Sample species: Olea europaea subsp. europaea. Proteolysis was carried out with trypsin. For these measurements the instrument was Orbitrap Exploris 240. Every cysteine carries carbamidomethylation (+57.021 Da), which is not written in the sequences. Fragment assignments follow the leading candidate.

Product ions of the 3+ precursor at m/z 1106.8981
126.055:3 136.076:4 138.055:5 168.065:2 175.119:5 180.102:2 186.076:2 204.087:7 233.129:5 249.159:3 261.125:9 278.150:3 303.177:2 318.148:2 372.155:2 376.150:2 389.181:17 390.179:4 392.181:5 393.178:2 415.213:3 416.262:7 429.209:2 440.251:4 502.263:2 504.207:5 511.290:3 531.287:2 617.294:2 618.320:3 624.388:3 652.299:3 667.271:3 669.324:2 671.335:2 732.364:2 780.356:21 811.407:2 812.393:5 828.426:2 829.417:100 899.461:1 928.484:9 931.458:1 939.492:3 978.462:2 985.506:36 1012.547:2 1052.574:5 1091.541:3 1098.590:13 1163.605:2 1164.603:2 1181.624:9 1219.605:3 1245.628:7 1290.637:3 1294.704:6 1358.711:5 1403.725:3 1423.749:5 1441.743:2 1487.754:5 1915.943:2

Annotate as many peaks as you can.
m/z 175.119: y1 +R
m/z 303.177: y2 +Q
m/z 416.262: y3 +L
m/z 531.287: y4 +D
m/z 618.320: y5 +S
m/z 732.364: y6 +N
m/z 829.417: y7 +P
m/z 415.213: y7²⁺
m/z 928.484: y8 +V
m/z 985.506: y9 +G
m/z 1098.590: y10 +L
m/z 1245.628: y11 +M[Oxidation]
m/z 1358.711: y12 +L
m/z 1487.754: y13 +E
m/z 1915.943: y18
m/z 392.181: b3 +IYD
m/z 652.299: b5 +PY
m/z 780.356: b6 +Q
m/z 978.462: b8 +PT
m/z 1091.541: b9 +L
m/z 1219.605: b10 +Q
m/z 1290.637: b11 +A
m/z 1403.725: b12 +L
m/z 811.407: y7-H2O
m/z 812.393: y7-NH3
m/z 1181.624: y11-CH4SO
m/z 1294.704: y12-CH4SO
m/z 1423.749: y13-CH4SO
m/z 249.159: a2
m/z 233.129: int PY-CO
m/z 261.125: int PY
m/z 318.148: int M[Oxidation]LG
m/z 376.150: int YDP
m/z 389.181: int PYQ
m/z 440.251: int QPTL
m/z 504.207: int DPYQ
m/z 511.290: int PTLQA
m/z 136.076: imm(Y)

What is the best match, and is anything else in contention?
IYDPYQPTLQALGGSNIELM[Oxidation]LGVPNSDLQR
How sure: very strong, 99%

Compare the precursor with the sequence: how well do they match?
From the calculated m/z, 1106.8940, an error of +3.7 ppm follows.